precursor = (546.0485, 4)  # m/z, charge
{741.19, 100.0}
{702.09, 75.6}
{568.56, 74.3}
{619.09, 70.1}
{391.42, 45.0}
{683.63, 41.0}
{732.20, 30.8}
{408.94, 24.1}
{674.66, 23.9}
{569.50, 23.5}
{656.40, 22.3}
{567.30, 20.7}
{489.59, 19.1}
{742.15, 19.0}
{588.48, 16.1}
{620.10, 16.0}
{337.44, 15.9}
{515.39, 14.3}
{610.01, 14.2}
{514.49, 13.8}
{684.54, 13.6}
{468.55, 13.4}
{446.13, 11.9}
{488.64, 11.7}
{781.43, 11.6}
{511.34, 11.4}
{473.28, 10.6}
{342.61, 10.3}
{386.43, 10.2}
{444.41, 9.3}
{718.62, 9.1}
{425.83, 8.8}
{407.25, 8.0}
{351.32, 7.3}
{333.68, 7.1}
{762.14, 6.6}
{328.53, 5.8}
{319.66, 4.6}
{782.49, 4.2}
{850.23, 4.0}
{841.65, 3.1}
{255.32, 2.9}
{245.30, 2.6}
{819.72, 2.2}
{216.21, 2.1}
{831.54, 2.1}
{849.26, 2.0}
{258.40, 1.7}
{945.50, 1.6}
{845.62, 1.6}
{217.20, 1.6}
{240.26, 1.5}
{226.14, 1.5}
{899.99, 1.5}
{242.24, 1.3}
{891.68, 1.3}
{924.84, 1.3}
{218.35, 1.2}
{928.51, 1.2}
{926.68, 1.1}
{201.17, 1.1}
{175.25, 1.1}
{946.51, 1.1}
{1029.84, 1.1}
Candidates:
- SKKGNSVDETGTSLIHVRPR (very high)
Molecular formula: C91H157N31O31
Calculated mass: 2180.1662 Da
Mass error: -0.6 ppm
Matched intensity: 45%
Backbone bonds with an ion: 7 of 19
From protein: Shugoshin 1 (SGO1, A0A8V0XA15)
Taxon: Gallus gallus
Residues the ladder does not order: S1-K2, K3-V7, G11-T12, L14-R20
Ion assignments: 741.19 y13++; 568.56 y10++; 619.09 y11++; 683.63 y12++; 408.94 b8++; 656.40 y18+++; 489.59 y8++; 610.01 y11-H2O++; 446.13 y7++; 781.43 y14-H2O++; 473.28 b9++; 351.32 b7++; 216.21 b2+

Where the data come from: Organism: Gallus gallus. The protein sample was treated with trypsin for digestion. These spectra were measured on LTQ Orbitrap Velos. Fragment tolerance: 0.5 m/z.